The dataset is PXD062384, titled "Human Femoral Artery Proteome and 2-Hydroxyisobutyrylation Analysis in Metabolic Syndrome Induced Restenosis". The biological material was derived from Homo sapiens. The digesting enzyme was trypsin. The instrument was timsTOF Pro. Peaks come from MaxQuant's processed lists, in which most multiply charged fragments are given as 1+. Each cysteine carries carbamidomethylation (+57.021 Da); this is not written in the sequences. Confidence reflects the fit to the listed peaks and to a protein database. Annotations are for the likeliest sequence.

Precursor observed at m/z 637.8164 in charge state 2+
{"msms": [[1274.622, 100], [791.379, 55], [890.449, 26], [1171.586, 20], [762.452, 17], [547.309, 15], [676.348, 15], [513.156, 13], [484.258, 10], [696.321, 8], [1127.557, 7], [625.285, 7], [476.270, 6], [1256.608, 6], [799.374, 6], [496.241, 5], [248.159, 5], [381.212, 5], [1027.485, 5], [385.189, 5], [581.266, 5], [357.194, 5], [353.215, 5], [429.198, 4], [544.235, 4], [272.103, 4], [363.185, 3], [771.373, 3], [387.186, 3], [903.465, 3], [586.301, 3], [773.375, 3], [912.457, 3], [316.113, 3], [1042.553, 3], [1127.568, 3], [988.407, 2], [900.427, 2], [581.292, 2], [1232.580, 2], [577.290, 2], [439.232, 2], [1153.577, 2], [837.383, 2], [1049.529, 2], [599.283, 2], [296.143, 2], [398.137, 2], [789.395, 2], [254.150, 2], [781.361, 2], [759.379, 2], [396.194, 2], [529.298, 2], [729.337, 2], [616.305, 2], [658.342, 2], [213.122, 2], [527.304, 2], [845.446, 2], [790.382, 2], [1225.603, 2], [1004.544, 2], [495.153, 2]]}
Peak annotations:
248.159: y(2)
363.185: y(3)
476.270: y(4)
547.309: y(5)
676.348: y(6)
791.379: y(7)
396.194: y(7)^2+
890.449: y(8)
272.103: b(3)
385.189: b(4)
484.258: b(5)
599.283: b(6)
799.374: b(8)
912.457: b(9)
1027.485: b(10)
529.298: y(5)-18
658.342: y(6)-18
773.375: y(7)-18
387.186: y(7)-18^2+
1042.553: y(10)-18
581.266: b(6)-18
781.361: b(8)-18
357.194: a(4)
771.373: a(8)
1274.622: parent
254.150: int T(-h2o)GL
316.113: int DEA
353.215: int T(-h2o)GLV
429.198: int DEAI
Top candidate: MT(-h2o)GLVDEAIDTK (0.75)
Measured neutral mass: 1273.618 Da